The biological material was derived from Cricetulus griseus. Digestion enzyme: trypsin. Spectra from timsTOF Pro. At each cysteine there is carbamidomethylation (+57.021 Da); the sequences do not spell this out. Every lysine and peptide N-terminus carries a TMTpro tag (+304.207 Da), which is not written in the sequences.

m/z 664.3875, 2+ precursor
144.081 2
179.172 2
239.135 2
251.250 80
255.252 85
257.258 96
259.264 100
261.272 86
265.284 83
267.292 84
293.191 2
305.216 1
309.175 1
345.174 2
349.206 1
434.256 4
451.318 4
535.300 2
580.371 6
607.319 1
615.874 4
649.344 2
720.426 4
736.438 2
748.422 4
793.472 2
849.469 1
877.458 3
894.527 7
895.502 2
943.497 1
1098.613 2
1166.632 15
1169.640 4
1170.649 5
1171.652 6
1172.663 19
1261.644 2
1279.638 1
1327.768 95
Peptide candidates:
1) ETGGVEK (prob. 0.90)
Modified residues: only the fixed ones
Precursor mass error: -2.7 ppm
Explained intensity: 16%
Cleavages seen: 6 of 6
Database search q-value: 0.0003
Ion assignments:
| m/z | ion |
|---|---|
| 1327.768 | precursor |
| 894.527 | y6 |
| 580.371 | y2 |
| 434.256 | b1 |
| 451.318 | y1 |
| 748.422 | b5 |
| 877.458 | b6 |
| 649.344 | b4 |
| 535.300 | b2 |
| 793.472 | y5 |
| 736.438 | y4 |
| 305.216 | intact tag |